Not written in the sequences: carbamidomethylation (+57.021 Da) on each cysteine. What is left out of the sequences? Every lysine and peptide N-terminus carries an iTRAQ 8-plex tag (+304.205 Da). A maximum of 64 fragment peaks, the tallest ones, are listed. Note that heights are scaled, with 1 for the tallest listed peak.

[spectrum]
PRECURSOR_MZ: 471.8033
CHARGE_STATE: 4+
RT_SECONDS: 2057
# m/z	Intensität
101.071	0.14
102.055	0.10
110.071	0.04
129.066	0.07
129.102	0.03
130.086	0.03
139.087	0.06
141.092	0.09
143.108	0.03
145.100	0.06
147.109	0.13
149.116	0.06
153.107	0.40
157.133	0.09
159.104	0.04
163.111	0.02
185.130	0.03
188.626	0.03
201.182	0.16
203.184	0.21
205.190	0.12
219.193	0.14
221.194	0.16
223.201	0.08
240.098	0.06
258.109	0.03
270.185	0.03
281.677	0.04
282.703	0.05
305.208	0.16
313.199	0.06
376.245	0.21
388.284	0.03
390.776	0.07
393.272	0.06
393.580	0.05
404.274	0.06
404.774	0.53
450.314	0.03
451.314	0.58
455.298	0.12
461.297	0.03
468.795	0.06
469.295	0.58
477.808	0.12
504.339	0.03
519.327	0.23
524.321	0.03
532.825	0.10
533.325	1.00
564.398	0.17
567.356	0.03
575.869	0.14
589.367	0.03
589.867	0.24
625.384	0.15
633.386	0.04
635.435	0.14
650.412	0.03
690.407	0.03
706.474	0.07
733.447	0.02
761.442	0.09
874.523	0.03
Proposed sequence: AKEQLAALK (95%)
PTMs: only the fixed ones
Monoisotopic mass: 1883.1972 Da
Bonds covered: 8 of 8
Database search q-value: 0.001
Observed mass: 1883.184 Da
Peak assignments:
y1 +K	451.314
y2 +L	564.398
y2++	282.703
y3 +A	635.435
y4 +A	706.474
b1 +A	376.245
b2++ +K	404.774
b3++ +E	469.295
b4++ +Q	533.325
b5++ +L	589.867
b6++ +A	625.384
b4-H2O++	524.321
internal KEQ	690.407
Q immonium	101.071
E immonium	102.055
intact tag	305.208

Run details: Sample: Capra hircus. The sample: strain: Anhui white goat; material: ovary; itraq mix: prepubertal and pubertal ovaries. The protein sample was treated with trypsin for digestion. Spectrometer: Q Exactive HF.